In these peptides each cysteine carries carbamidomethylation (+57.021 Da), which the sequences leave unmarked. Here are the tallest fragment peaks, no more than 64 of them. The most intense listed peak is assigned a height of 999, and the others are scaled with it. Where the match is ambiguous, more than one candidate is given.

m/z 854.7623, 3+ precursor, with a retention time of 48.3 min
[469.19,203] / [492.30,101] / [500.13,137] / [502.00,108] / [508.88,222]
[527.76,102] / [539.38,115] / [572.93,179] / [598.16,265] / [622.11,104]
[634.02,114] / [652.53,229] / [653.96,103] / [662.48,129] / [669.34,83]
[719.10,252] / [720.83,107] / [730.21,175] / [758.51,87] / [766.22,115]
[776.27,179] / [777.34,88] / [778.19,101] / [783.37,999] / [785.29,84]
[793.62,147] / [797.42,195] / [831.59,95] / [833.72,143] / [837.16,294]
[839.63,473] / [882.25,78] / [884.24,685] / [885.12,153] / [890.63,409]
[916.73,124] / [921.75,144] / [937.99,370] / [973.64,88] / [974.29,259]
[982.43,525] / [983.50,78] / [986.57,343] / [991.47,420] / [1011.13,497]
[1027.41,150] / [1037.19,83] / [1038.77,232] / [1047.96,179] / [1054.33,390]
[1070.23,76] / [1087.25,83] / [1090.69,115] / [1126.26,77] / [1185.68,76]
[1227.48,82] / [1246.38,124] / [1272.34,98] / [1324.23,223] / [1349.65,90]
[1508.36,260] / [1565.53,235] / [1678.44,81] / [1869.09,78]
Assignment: AGLFLAM[Oxidation]QYPSEIAGITNAEFM[Oxidation]R - 90%
Modifications: oxidation on M7 and oxidation on M22
Elemental formula: C114H176N28O35S2
Bonds covered: 12 of 22
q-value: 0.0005
Protein match: Iron-regulated ABC transporter ATPase subunit SufC (C8U37_1126, A0A2T5IIU6)
Residues: 80-102
Organism: Trichococcus patagoniensis
Fragment assignments: y(3) 469.19, y(5) 669.34, y(7) 884.24, y(9) 1054.33, y(9)^2 527.76, y(14)^2 776.27, y(16)^2 921.75, y(19)^2 1087.25, y(22)^2 1246.38, b(5) 502.00, b(9) 1011.13, b(12)^2 662.48, b(15) 1565.53, b(16)^2 839.63, b(17)^2 890.63, b(20)^2 1047.96, y(6)-17 766.22, b(22)-18^2 1185.68, y(4) or b(11)^2 598.16, b(15)^2 or y(6) 783.37, y(7) 13C 885.12

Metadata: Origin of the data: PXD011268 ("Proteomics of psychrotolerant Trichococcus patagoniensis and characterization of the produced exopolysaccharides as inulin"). Taxon: Trichococcus patagoniensis. Digestion of the proteins employed trypsin. The peptide ions were fragmented by CID; the mass spectrometer was LTQ Orbitrap. MS2 resolution: low (0.5 m/z tolerance).